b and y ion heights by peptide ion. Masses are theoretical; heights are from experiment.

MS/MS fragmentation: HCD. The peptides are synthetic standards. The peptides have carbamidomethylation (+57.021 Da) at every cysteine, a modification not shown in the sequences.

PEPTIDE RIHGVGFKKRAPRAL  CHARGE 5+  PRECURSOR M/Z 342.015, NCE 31
132.1019   60 = y1
204.1293   460 = b3++
232.6400   310 = b4++
270.1924   440 = b2
282.1743   130 = b5++
310.6850   380 = b6++
313.8785   30 = y8+++
342.2192   420 = y6++
359.2401   50 = y3
362.9013   50 = y9+++
381.9085   50 = y10+++
406.2667   999 = y7++
414.9313   50 = y11+++
433.9384   90 = y12+++
456.2929   110 = y4
464.2728   390 = b4
470.3141   450 = y8++
479.6248   70 = y13+++
527.3300   120 = y5
543.8484   120 = y9++
563.3412   40 = b5
572.3591   909 = y10++
620.3627   250 = b6
621.8933   40 = y11++
650.4041   70 = y12++

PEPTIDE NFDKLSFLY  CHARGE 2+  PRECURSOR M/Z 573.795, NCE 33
182.0812   999 = y1
262.1186   120 = b2
295.1652   280 = y2
377.1456   90 = b3
505.2405   40 = b4
618.3246   140 = b5
705.3566   200 = b6
770.4447   50 = y6
852.4250   480 = b7
885.4716   170 = y7
965.5091   90 = b8
1032.5400   30 = y8

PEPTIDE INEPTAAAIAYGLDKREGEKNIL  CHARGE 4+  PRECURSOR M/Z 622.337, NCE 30
132.1019   100 = y1
228.1343   949 = b2
245.1860   50 = y2
357.1768   340 = b3
359.2289   10 = y3
362.8804   20 = y9+++
457.9245   20 = y12+++
487.3239   30 = y4
512.2790   90 = y13+++
535.9580   110 = y14+++
543.8170   260 = y9++
573.6527   90 = y15+++
597.3317   60 = y16+++
601.3304   60 = y10++
621.0108   90 = y17+++
624.3268   40 = b18+++
626.3144   60 = b6
644.6898   60 = y18+++
657.8724   60 = y11++
678.3724   120 = y19+++
686.3832   370 = y12++
697.3515   240 = b7
710.0393   30 = b20+++
710.7233   999 = y20+++
748.0536   220 = b21+++
767.9149   529 = y13++
803.4334   759 = y14++
859.9754   330 = y15++
881.4727   30 = b9
895.4940   420 = y16++
931.0125   320 = y17++
952.5098   40 = b10
958.5316   30 = y8
966.5311   300 = y18++
1017.0549   190 = y19++
1065.5813   270 = y20++
1086.6266   50 = y9
1201.6536   20 = y10
1371.7590   20 = y12

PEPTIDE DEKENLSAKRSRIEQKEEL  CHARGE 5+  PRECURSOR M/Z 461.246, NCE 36
132.1019   210 = y1
245.0768   70 = b2
261.1445   20 = y2
308.6323   20 = b5++
373.1718   30 = b3
472.6037   60 = y11+++
496.2827   180 = y12+++
502.2144   70 = b4
518.2820   30 = y4
525.2934   999 = y13+++
562.9881   210 = y14+++
595.6465   50 = b15+++
601.0024   140 = y15+++
616.2573   110 = b5
638.3448   100 = b16+++
644.0166   140 = y16+++
644.3544   120 = y10++
646.3406   10 = y5
681.3590   10 = b17+++
686.7149   20 = y17+++
708.4019   20 = y11++
787.4365   30 = y13++

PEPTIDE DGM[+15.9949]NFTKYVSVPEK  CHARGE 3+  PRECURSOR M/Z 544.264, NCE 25
147.1128   80 = y1
173.0557   40 = b2
187.1077   120 = y3++
320.0911   60 = b3
329.6921   70 = y6++
373.2082   519 = y3
405.6762   70 = b7++
411.2238   30 = y7++
472.2766   120 = y4
475.2713   100 = y8++
487.2078   140 = b8++
525.7951   160 = y9++
536.7421   70 = b9++
559.3086   999 = y5
580.2581   20 = b10++
581.2025   60 = b5
599.3293   120 = y10++
656.3508   330 = y11++
658.3770   210 = y6
682.2501   70 = b6
729.8685   180 = y12++
758.3792   60 = y13++
810.3451   140 = b7
821.4404   140 = y7
973.4084   240 = b8
1159.5088   20 = b10